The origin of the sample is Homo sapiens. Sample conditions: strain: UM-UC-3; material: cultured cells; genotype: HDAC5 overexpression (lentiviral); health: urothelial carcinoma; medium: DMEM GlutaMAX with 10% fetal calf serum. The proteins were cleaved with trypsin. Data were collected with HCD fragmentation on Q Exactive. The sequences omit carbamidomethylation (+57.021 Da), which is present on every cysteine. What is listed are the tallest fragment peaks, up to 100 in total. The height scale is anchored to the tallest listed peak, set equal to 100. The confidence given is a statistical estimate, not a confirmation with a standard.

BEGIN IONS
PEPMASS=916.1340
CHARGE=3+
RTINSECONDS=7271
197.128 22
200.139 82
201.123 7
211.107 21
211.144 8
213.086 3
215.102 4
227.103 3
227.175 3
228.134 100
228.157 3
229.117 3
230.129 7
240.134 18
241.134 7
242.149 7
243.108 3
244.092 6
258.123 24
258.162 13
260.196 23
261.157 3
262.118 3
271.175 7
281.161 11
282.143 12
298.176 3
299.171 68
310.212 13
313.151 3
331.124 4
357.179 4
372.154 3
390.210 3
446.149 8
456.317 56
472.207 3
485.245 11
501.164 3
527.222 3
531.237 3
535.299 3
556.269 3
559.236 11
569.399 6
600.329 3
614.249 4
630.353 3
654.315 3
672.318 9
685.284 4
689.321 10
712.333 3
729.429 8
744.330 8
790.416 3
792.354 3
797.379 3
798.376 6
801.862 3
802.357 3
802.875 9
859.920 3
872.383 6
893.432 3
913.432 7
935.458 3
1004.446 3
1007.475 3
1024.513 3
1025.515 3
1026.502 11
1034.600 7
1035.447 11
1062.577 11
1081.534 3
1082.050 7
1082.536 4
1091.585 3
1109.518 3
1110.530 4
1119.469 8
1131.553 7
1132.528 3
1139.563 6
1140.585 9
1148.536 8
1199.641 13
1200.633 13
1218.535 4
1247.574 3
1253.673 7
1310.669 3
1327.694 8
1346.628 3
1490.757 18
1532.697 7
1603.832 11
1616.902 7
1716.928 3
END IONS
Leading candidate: NLAWVDSDQLLYQHFWCLPVIK with an M+1 precursor (85%) or NLAWVDSDQ[Deamidated]LLYQHFWCLPVIK (5%)
Either deamidation, or the instrument picked a heavier isotope.
Modified residues: only the fixed ones
Chemical formula: C130H189N31O33S
Bonds covered: 14 of 21
Protein: Large ribosomal subunit protein mL37 (MRPL37, Q9BZE1)
Location: 372-393
Peak labels (best match):
* 197.128 = int(PV)
* 200.139 = a2
* 211.107 = b2-NH3
* 211.144 = int(LP)
* 215.102 = int(VD)
* 227.175 = int(LL)
* 228.134 = b2
* 230.129 = int(AW-CO)
* 242.149 = int(QL)
* 244.092 = int(DQ)
* 258.123 = int(AW)
* 260.196 = y2
* 271.175 = a3
* 281.161 = b3-H2O
* 282.143 = b3-NH3
* 299.171 = b3
* 310.212 = int(LPV)
* 331.124 = int(SDQ)
* 357.179 = int(DQL)
* 446.149 = int(DSDQ)
* 456.317 = y4
* 485.245 = b4
* 569.399 = y5
* 600.329 = y9 2+
* 729.429 = y6
* 1062.577 = y8
* 1081.534 = y17 2+
* 1199.641 = y9
* 1310.669 = y10-NH3
* 1327.694 = y10
* 1490.757 = y11
* 1603.832 = y12
* 1716.928 = y13